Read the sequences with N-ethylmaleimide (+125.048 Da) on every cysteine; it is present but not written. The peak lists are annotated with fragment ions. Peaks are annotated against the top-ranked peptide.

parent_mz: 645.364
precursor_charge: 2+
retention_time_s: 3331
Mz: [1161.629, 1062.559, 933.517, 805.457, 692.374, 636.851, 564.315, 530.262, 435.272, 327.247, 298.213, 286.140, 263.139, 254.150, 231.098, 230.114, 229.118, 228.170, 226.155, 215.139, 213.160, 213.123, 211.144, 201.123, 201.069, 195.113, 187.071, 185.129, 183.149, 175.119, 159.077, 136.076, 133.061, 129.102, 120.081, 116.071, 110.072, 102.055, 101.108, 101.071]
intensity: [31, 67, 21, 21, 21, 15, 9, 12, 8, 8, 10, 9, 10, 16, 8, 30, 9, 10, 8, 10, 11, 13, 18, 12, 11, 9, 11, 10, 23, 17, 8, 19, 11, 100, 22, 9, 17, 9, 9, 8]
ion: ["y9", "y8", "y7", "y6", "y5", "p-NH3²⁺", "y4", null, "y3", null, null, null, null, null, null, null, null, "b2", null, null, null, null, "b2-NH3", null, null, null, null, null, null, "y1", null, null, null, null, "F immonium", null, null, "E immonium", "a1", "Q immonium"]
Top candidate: KVEQLQEIFR (high)
Mods: none
Chemical formula: C58H96N16O17
Monoisotopic mass: 1288.7139 Da
Matched intensity: 42%
Backbone bonds with an ion: 8 of 9
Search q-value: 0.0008
Cleavage: one end was not made by the enzyme
Order taken from the database: I8-F9

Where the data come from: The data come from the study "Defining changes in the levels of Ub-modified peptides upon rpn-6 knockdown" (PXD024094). Sample species: Caenorhabditis elegans. Experimental condition: material: whole worms; genotype: wild type; time: day 5 of adulthood; extract: diGly (K-ε-GG) peptide enrichment; treatment: vector RNAi (control). Digested with trypsin. The measurements used Q Exactive HF as the mass spectrometer and HCD for fragmentation.